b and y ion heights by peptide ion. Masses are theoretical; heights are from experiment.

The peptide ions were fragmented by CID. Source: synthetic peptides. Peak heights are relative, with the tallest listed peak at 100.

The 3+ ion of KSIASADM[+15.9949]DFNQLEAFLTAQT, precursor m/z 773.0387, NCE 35
* mass_to_charge=248.124 abundance=3 annotation=y2
* mass_to_charge=319.161 abundance=3 annotation=y3
* mass_to_charge=329.218 abundance=2 annotation=b3
* mass_to_charge=400.255 abundance=8 annotation=b4
* mass_to_charge=420.209 abundance=6 annotation=y4
* mass_to_charge=468.211 abundance=3 annotation=b9^2
* mass_to_charge=487.287 abundance=5 annotation=b5
* mass_to_charge=533.293 abundance=9 annotation=y5
* mass_to_charge=541.745 abundance=11 annotation=b10^2
* mass_to_charge=558.325 abundance=6 annotation=b6
* mass_to_charge=598.766 abundance=9 annotation=b11^2
* mass_to_charge=662.796 abundance=66 annotation=b12^2
* mass_to_charge=673.352 abundance=7 annotation=b7
* mass_to_charge=680.361 abundance=12 annotation=y6
* mass_to_charge=719.338 abundance=55 annotation=b13^2
* mass_to_charge=751.398 abundance=33 annotation=y7
* mass_to_charge=783.859 abundance=33 annotation=b14^2
* mass_to_charge=819.377 abundance=52 annotation=b15^2
* mass_to_charge=820.387 abundance=20 annotation=b8
* mass_to_charge=880.441 abundance=13 annotation=y8
* mass_to_charge=892.912 abundance=53 annotation=b16^2
* mass_to_charge=935.414 abundance=12 annotation=b9
* mass_to_charge=949.454 abundance=97 annotation=b17^2
* mass_to_charge=993.525 abundance=9 annotation=y9
* mass_to_charge=999.977 abundance=74 annotation=b18^2
* mass_to_charge=1035.496 abundance=45 annotation=b19^2
* mass_to_charge=1082.482 abundance=12 annotation=b10
* mass_to_charge=1099.525 abundance=100 annotation=b20^2
* mass_to_charge=1121.584 abundance=2 annotation=y10
* mass_to_charge=1196.525 abundance=8 annotation=b11
* mass_to_charge=1235.627 abundance=6 annotation=y11
* mass_to_charge=1324.584 abundance=2 annotation=b12
* mass_to_charge=1437.668 abundance=1 annotation=b13

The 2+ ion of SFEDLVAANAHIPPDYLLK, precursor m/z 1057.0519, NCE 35
* mass_to_charge=536.344 abundance=7 annotation=y4
* mass_to_charge=592.261 abundance=2 annotation=b5
* mass_to_charge=651.371 abundance=1 annotation=y5
* mass_to_charge=691.330 abundance=2 annotation=b6
* mass_to_charge=711.891 abundance=2 annotation=y13^2
* mass_to_charge=748.424 abundance=2 annotation=y6
* mass_to_charge=761.425 abundance=2 annotation=y14^2
* mass_to_charge=762.367 abundance=2 annotation=b7
* mass_to_charge=817.967 abundance=5 annotation=y15^2
* mass_to_charge=833.404 abundance=2 annotation=b8
* mass_to_charge=845.477 abundance=100 annotation=y7
* mass_to_charge=870.915 abundance=1 annotation=b16^2
* mass_to_charge=875.480 abundance=2 annotation=y16^2
* mass_to_charge=927.457 abundance=2 annotation=b17^2
* mass_to_charge=940.002 abundance=2 annotation=y17^2
* mass_to_charge=958.561 abundance=8 annotation=y8
* mass_to_charge=983.999 abundance=1 annotation=b18^2
* mass_to_charge=1018.484 abundance=4 annotation=b10
* mass_to_charge=1095.620 abundance=7 annotation=y9
* mass_to_charge=1155.543 abundance=18 annotation=b11
* mass_to_charge=1166.657 abundance=4 annotation=y10
* mass_to_charge=1268.627 abundance=80 annotation=b12
* mass_to_charge=1280.700 abundance=9 annotation=y11
* mass_to_charge=1351.737 abundance=7 annotation=y12
* mass_to_charge=1365.680 abundance=1 annotation=b13
* mass_to_charge=1422.774 abundance=11 annotation=y13
* mass_to_charge=1521.842 abundance=3 annotation=y14
* mass_to_charge=1577.759 abundance=8 annotation=b15
* mass_to_charge=1853.907 abundance=1 annotation=b17
* mass_to_charge=1966.991 abundance=1 annotation=b18

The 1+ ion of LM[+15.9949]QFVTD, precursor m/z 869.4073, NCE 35
* mass_to_charge=261.127 abundance=2 annotation=b2
* mass_to_charge=389.185 abundance=10 annotation=b3
* mass_to_charge=536.254 abundance=20 annotation=b4
* mass_to_charge=609.288 abundance=15 annotation=y5
* mass_to_charge=635.322 abundance=100 annotation=b5
* mass_to_charge=736.370 abundance=43 annotation=b6
* mass_to_charge=756.323 abundance=2 annotation=y6

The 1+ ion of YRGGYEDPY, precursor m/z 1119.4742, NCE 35
* mass_to_charge=726.321 abundance=5 annotation=b6
* mass_to_charge=743.288 abundance=1 annotation=y6
* mass_to_charge=841.348 abundance=100 annotation=b7
* mass_to_charge=938.400 abundance=1 annotation=b8
* mass_to_charge=956.411 abundance=2 annotation=y8

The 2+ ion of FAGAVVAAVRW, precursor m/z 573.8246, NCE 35
* mass_to_charge=205.097 abundance=17 annotation=y1
* mass_to_charge=219.113 abundance=7 annotation=b2
* mass_to_charge=276.134 abundance=7 annotation=b3
* mass_to_charge=347.171 abundance=22 annotation=b4
* mass_to_charge=361.198 abundance=30 annotation=y2
* mass_to_charge=400.742 abundance=2 annotation=y7^2
* mass_to_charge=436.261 abundance=4 annotation=y8^2
* mass_to_charge=446.240 abundance=51 annotation=b5
* mass_to_charge=460.267 abundance=32 annotation=y3
* mass_to_charge=471.780 abundance=96 annotation=b10^2
* mass_to_charge=500.290 abundance=8 annotation=y10^2
* mass_to_charge=531.304 abundance=35 annotation=y4
* mass_to_charge=545.308 abundance=53 annotation=b6
* mass_to_charge=602.341 abundance=59 annotation=y5
* mass_to_charge=616.345 abundance=23 annotation=b7
* mass_to_charge=687.382 abundance=24 annotation=b8
* mass_to_charge=701.409 abundance=100 annotation=y6
* mass_to_charge=786.451 abundance=23 annotation=b9
* mass_to_charge=800.478 abundance=36 annotation=y7
* mass_to_charge=871.515 abundance=3 annotation=y8
* mass_to_charge=928.536 abundance=19 annotation=y9
* mass_to_charge=942.552 abundance=80 annotation=b10

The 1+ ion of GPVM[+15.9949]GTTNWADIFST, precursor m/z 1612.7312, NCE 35
* mass_to_charge=559.254 abundance=3 annotation=b6
* mass_to_charge=582.277 abundance=5 annotation=y5
* mass_to_charge=653.314 abundance=3 annotation=y6
* mass_to_charge=660.302 abundance=3 annotation=b7
* mass_to_charge=774.345 abundance=12 annotation=b8
* mass_to_charge=839.393 abundance=6 annotation=y7
* mass_to_charge=953.436 abundance=7 annotation=y8
* mass_to_charge=960.424 abundance=22 annotation=b9
* mass_to_charge=1031.462 abundance=24 annotation=b10
* mass_to_charge=1054.484 abundance=9 annotation=y9
* mass_to_charge=1146.488 abundance=79 annotation=b11
* mass_to_charge=1155.532 abundance=1 annotation=y10
* mass_to_charge=1212.553 abundance=8 annotation=y11
* mass_to_charge=1259.573 abundance=100 annotation=b12
* mass_to_charge=1359.589 abundance=12 annotation=y12
* mass_to_charge=1406.641 abundance=87 annotation=b13
* mass_to_charge=1458.657 abundance=17 annotation=y13
* mass_to_charge=1493.673 abundance=58 annotation=b14
* mass_to_charge=1555.710 abundance=3 annotation=y14

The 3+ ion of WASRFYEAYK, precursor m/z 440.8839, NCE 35
* mass_to_charge=147.113 abundance=1 annotation=y1
* mass_to_charge=258.124 abundance=6 annotation=b2
* mass_to_charge=310.176 abundance=1 annotation=y2
* mass_to_charge=381.213 abundance=5 annotation=y3
* mass_to_charge=488.748 abundance=2 annotation=y7^2
* mass_to_charge=510.256 abundance=3 annotation=y4
* mass_to_charge=532.264 abundance=73 annotation=y8^2
* mass_to_charge=567.783 abundance=100 annotation=y9^2
* mass_to_charge=587.769 abundance=3 annotation=b9^2

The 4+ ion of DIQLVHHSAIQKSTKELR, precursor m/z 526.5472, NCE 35
* mass_to_charge=229.118 abundance=5 annotation=b2
* mass_to_charge=288.203 abundance=8 annotation=y2
* mass_to_charge=357.177 abundance=4 annotation=b3
* mass_to_charge=367.214 abundance=4 annotation=y6^2
* mass_to_charge=465.743 abundance=24 annotation=b8^2
* mass_to_charge=466.600 abundance=3 annotation=y12^3
* mass_to_charge=470.261 abundance=5 annotation=b4
* mass_to_charge=495.291 abundance=1 annotation=y8^2
* mass_to_charge=551.833 abundance=1 annotation=y9^2
* mass_to_charge=562.981 abundance=1 annotation=b15^3
* mass_to_charge=569.329 abundance=3 annotation=b5
* mass_to_charge=587.351 abundance=3 annotation=y10^2
* mass_to_charge=625.690 abundance=100 annotation=y16^3
* mass_to_charge=630.867 abundance=8 annotation=y11^2
* mass_to_charge=646.388 abundance=3 annotation=y5
* mass_to_charge=699.397 abundance=5 annotation=y12^2
* mass_to_charge=733.420 abundance=4 annotation=y6
* mass_to_charge=767.926 abundance=3 annotation=y13^2
* mass_to_charge=817.460 abundance=3 annotation=y14^2

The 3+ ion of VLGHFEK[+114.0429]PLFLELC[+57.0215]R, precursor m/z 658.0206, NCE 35
* mass_to_charge=213.160 abundance=3 annotation=b2
* mass_to_charge=270.181 abundance=1 annotation=b3
* mass_to_charge=277.658 abundance=2 annotation=b5^2
* mass_to_charge=335.150 abundance=5 annotation=y2
* mass_to_charge=342.179 abundance=2 annotation=b6^2
* mass_to_charge=345.684 abundance=1 annotation=y5^2
* mass_to_charge=407.240 abundance=6 annotation=b4
* mass_to_charge=419.218 abundance=6 annotation=y6^2
* mass_to_charge=448.234 abundance=27 annotation=y3
* mass_to_charge=463.248 abundance=17 annotation=b7^2
* mass_to_charge=475.760 abundance=1 annotation=y7^2
* mass_to_charge=511.775 abundance=9 annotation=b8^2
* mass_to_charge=524.286 abundance=50 annotation=y8^2
* mass_to_charge=554.309 abundance=19 annotation=b5
* mass_to_charge=568.317 abundance=93 annotation=b9^2
* mass_to_charge=577.276 abundance=47 annotation=y4
* mass_to_charge=641.851 abundance=100 annotation=b10^2
* mass_to_charge=645.355 abundance=11 annotation=y9^2
* mass_to_charge=683.351 abundance=16 annotation=b6
* mass_to_charge=690.360 abundance=90 annotation=y5
* mass_to_charge=698.393 abundance=52 annotation=b11^2
* mass_to_charge=709.877 abundance=3 annotation=y10^2
* mass_to_charge=762.914 abundance=22 annotation=b12^2
* mass_to_charge=783.411 abundance=10 annotation=y11^2
* mass_to_charge=819.456 abundance=11 annotation=b13^2
* mass_to_charge=837.429 abundance=63 annotation=y6
* mass_to_charge=851.940 abundance=4 annotation=y12^2
* mass_to_charge=880.451 abundance=26 annotation=y13^2
* mass_to_charge=899.471 abundance=5 annotation=b14^2
* mass_to_charge=925.489 abundance=28 annotation=b7
* mass_to_charge=950.513 abundance=7 annotation=y7
* mass_to_charge=1047.566 abundance=16 annotation=y8
* mass_to_charge=1135.626 abundance=2 annotation=b9